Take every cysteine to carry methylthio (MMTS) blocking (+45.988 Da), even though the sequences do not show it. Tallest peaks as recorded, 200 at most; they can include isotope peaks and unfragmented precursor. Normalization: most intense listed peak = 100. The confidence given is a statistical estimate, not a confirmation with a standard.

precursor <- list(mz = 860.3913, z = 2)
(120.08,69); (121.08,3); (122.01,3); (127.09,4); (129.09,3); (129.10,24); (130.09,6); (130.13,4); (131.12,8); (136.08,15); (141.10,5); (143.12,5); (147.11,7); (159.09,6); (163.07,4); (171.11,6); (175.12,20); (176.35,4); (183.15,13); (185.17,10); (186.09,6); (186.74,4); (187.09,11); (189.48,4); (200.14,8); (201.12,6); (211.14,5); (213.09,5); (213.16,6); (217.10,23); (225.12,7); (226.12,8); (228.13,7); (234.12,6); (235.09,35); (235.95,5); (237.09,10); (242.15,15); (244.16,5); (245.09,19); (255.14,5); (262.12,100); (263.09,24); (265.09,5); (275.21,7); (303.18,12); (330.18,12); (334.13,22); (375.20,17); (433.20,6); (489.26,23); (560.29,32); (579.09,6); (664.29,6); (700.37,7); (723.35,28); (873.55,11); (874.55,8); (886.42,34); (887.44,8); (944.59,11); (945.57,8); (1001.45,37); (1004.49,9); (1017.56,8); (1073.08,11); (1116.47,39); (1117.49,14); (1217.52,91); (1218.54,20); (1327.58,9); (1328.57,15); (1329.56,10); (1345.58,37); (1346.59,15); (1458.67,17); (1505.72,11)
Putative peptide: FNLQTDDYYAWQR, 99%
Modifications: none
Formula: C79H106N20O24
Mass error: -0.5 ppm
Bonds covered: 11 of 12
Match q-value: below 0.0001
Observed mass: 1718.768 Da
Order taken from the database: F1-N2
Peak assignments:
b2 262.12
y9 1217.52
immonium F 120.08
y8 1116.47
y7 1001.45
y10 1345.58
y6 886.42
y4 560.29
y5 723.35
y3 489.26
y1 175.12
b2-NH3 245.09
b3 375.20
y11 1458.67
immonium Y 136.08
y10-NH3 1328.57
internal LQ 242.15
y10 isotope 1346.59
y2 303.18
y10-H2O 1327.58
internal NL-CO 200.14
internal NL 228.13
y10-H2O^2 664.29
a2 234.12
immonium W 159.09
immonium F isotope 121.08

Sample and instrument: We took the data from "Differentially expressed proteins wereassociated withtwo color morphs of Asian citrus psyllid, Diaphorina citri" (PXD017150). Source species: Diaphorina citri. Digestion: trypsin. The data come from Q Exactive.